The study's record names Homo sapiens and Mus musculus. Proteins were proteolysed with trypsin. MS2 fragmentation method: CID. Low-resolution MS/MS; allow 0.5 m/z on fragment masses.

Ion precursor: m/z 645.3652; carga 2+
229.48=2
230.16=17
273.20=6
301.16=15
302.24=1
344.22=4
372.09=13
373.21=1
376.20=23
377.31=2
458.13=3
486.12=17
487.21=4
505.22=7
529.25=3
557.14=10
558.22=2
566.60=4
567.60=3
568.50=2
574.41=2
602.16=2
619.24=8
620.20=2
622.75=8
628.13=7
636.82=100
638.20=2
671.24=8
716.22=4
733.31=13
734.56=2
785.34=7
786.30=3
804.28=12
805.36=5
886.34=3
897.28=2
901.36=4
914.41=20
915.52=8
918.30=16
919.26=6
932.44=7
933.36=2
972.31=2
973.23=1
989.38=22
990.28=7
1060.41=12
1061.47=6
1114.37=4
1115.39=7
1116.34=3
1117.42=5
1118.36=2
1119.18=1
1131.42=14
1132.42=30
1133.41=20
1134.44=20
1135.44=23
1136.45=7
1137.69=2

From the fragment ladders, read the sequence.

The neutral mass is 1288.716 Da for the 2+ precursor at m/z 645.3652.

Beginning at water plus a proton (19.018), read the y ions from the C-terminus:
y1 376.20: +357.18 = K(+229.16)
y2 505.22: +129.02 = E
y3 619.24: +114.02 = N
y4 733.31: +114.07 = N
y5 804.28: +70.97 = A
y6 918.30: +114.02 = N
y7 989.38: +71.08 = A
The gap from the last y ion to the whole peptide (MH+) is 300.34, which corresponds to A with the terminal +229.16

b ions read from the N-terminal end; the starting point is a proton (1.007):
b1 301.16: +300.15 = A with the terminal +229.16
b2 372.09: +70.93 = A
b3 486.12: +114.03 = N
b4 557.14: +71.02 = A
b5 671.24: +114.10 = N
b6 785.34: +114.10 = N
b7 914.41: +129.07 = E
What remains between the final b ion and the whole peptide (MH+, less water)? 357.30 = K(+229.16)

It matches [+229.1629]-AANANNEK[+229.1629], which is 1288.714 Da by calculation.

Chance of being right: 99%
Identified fragments: 376.20 (y_1) | 989.38 (y_7) | 914.41 (b_7) | 486.12 (b_3) | 918.30 (y_6) | 301.16 (b_1) | 733.31 (y_4) | 372.09 (b_2) | 804.28 (y_5) | 557.14 (b_4) | 671.24 (b_5) | 619.24 (y_3) | 915.52 (b_7 13C) | 505.22 (y_2) | 990.28 (y_7 13C) | 785.34 (b_6) | 273.20 (a_1) | 919.26 (y_6 13C) | 805.36 (y_5 13C) | 344.22 (a_2) | 716.22 (y_4-NH3) | 901.36 (y_6-NH3) | 529.25 (a_4) | 886.34 (a_7) | 458.13 (a_3) | 558.22 (b_4 13C) | 602.16 (y_3-NH3) | 377.31 (y_1 13C) | 897.28 (b_7-NH3) | 620.20 (y_3 13C) | 373.21 (b_2 13C)